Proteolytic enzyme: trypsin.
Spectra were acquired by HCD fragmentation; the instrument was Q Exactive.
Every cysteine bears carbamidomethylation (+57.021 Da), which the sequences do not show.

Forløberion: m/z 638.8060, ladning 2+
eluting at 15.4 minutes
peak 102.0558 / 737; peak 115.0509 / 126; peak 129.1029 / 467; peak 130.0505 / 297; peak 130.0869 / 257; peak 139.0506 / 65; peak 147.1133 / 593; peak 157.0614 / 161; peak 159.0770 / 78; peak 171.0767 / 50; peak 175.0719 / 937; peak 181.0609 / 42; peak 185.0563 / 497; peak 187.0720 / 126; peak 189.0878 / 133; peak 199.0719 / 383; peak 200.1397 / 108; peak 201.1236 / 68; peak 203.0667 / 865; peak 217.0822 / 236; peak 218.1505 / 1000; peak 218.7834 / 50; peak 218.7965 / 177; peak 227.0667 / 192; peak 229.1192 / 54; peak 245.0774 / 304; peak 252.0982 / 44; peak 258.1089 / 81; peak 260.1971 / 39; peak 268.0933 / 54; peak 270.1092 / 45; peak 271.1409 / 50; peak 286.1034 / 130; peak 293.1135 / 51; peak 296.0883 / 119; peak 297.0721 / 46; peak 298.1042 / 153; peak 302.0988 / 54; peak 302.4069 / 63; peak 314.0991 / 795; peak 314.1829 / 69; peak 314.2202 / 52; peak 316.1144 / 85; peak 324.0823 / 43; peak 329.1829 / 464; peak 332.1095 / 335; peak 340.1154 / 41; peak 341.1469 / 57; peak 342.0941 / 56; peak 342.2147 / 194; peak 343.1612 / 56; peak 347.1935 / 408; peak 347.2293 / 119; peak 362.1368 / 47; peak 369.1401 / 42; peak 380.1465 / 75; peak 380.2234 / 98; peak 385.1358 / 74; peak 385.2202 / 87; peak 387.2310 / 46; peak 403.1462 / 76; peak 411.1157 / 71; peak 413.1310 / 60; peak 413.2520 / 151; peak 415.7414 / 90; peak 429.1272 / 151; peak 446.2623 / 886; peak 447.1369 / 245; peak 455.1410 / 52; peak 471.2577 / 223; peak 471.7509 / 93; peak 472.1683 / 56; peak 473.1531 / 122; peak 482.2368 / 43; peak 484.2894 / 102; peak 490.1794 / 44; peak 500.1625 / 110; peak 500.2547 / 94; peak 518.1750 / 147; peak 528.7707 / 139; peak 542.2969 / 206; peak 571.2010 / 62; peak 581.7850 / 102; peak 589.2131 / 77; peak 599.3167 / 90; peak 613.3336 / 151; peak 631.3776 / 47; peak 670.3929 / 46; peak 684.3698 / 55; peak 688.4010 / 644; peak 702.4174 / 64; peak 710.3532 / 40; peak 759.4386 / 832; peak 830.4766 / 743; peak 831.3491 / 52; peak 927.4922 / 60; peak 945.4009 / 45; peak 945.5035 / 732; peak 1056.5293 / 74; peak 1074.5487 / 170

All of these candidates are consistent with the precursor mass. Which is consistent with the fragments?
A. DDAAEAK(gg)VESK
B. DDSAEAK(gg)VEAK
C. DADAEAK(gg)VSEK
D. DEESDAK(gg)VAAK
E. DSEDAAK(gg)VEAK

Choice E, DSEDAAK(gg)VEAK. Matched b and y fragment ions: 2 for A, 10 for B, 3 for C, 3 for D and 17 for E.

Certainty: 0.99
Fragment assignments: imm(E) 102.0558; y1-H2O 129.1029; y1-NH3 130.0869; y1 147.1133; DA-CO internal 159.0770; a2 175.0719; b2-H2O 185.0563; DA internal 187.0720; SE-CO internal 189.0878; SE-H2O internal 199.0719; y2-H2O 200.1397; y2-NH3 201.1236; b2 203.0667; SE internal 217.0822; y2 218.1505; ED-H2O internal 227.0667; VE internal 229.1192; ED internal 245.0774; DAA internal 258.1089; EDA-H2O internal 298.1042; b3-H2O 314.0991; AK(gg) internal 314.1829; K(gg)V-CO internal 314.2202; EDA internal 316.1144; y3-H2O 329.1829; b3 332.1095; K(gg)V internal 342.2147; y3 347.1935; y6++ 380.2234; AAK(gg) internal 385.2202; SEDA internal 403.1462; AK(gg)V internal 413.2520; y7++ 415.7414; b4-H2O 429.1272; y4 446.2623; b4 447.1369; K(gg)VE internal 471.2577; AAK(gg)V internal 484.2894; a5 490.1794; b5-H2O 500.1625; b5 518.1750; y9-H2O++ 528.7707; AK(gg)VE internal 542.2969; b6-H2O 571.2010; b6 589.2131; y5-H2O 670.3929; y5 688.4010; y6 759.4386; y7 830.4766; b7 831.3491; y8-H2O 927.4922; y8 945.5035; y9-H2O 1056.5293; y9 1074.5487